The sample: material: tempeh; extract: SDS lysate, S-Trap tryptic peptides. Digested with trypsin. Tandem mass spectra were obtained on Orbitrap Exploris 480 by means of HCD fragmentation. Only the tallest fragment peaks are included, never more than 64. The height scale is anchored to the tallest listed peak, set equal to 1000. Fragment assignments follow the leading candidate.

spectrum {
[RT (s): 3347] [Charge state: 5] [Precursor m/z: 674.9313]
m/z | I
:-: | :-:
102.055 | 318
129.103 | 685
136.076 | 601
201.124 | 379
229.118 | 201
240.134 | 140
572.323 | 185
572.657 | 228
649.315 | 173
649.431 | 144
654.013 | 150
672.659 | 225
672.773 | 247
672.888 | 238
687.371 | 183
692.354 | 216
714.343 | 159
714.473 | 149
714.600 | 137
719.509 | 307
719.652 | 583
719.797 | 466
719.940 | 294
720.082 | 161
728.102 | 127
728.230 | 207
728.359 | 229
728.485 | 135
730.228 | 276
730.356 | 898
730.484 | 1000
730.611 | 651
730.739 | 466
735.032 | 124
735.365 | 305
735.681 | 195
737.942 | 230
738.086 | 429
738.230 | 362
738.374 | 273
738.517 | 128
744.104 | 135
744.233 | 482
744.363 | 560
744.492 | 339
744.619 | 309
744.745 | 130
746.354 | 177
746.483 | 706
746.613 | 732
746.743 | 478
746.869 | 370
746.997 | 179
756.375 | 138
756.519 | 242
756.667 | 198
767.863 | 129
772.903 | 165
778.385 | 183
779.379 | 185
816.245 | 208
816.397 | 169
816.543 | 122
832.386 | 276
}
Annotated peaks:
  687.37 y13++
  772.90 y15++ +GN
  649.32 y29^5
  767.86 b13++
  832.39 b14++ +E
  129.10 y1-H2O+
  201.12 y4-NH3++
  102.06 imm E
  136.08 imm Y
Candidate sequences: {"KVDEYGNVERQTDEYGNPVHATSVTYVATK": 0.60}
Neutral mass: 3369.620 Da